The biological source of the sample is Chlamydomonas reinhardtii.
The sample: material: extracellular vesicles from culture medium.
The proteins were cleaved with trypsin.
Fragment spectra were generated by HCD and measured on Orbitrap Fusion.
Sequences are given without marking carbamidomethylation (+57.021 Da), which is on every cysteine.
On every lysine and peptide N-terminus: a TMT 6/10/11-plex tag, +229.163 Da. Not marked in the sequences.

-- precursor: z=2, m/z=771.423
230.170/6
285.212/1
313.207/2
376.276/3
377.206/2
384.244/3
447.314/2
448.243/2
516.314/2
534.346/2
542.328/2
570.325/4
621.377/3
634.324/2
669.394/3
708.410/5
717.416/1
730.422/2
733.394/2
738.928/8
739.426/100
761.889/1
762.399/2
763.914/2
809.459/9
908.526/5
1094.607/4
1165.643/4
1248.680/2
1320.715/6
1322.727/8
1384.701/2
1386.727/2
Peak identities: y_1 +K at 376.28; y_2 +A at 447.31; y_3 +S at 534.35; y_4 +S at 621.38; y_5 +S at 708.41; y_6 +T at 809.46; y_7 +V at 908.53; y_8 +W at 1094.61; y_9 +A at 1165.64; b_1 +M(ox) at 377.21; b_2 +A at 448.24; b_3 +W at 634.32; b_4 +V at 733.39; b_2-CH4SO at 384.24; b_3-CH4SO at 570.33; b_4-CH4SO at 669.39; prec-CH4SO++ at 739.43; cleaved tag at 230.17
Assignment: M(ox)AWVTSSSAK
Match confidence: 0.99
Alternatives: nothing close
Mods: oxidation on M1 | Chemical formula: C62[13C]8H114N14[15N]2O20S | Monoisotopic mass: 1540.8325 Da | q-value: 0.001 | Neutral mass: 1540.831 Da